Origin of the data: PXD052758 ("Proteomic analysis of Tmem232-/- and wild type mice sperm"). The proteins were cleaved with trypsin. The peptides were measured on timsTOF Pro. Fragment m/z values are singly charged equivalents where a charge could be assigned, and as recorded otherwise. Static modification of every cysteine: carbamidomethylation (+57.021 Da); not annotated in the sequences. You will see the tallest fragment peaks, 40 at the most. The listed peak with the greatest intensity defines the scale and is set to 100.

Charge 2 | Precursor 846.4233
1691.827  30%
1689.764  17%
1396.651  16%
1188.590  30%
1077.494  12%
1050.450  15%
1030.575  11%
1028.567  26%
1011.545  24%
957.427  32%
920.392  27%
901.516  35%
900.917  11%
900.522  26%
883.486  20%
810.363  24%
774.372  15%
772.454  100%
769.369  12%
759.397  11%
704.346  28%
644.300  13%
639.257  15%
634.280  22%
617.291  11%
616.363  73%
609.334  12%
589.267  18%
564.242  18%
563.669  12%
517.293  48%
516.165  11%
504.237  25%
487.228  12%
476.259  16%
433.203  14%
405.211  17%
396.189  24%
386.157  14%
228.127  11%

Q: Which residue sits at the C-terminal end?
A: That is lysine (K).

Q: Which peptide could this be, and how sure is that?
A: GLDFACQQGVVELQK
Estimated confidence: 0.99

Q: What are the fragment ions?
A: [(772.454, "y7"), (616.363, "y5"), (517.293, "y4"), (1188.590, "y10"), (1691.827, "precursor"), (920.392, "b8"), (1028.567, "y9"), (900.522, "y8"), (504.237, "b5"), (1011.545, "y9-NH3"), (883.486, "y8-NH3"), (405.211, "a4"), (433.203, "b4")]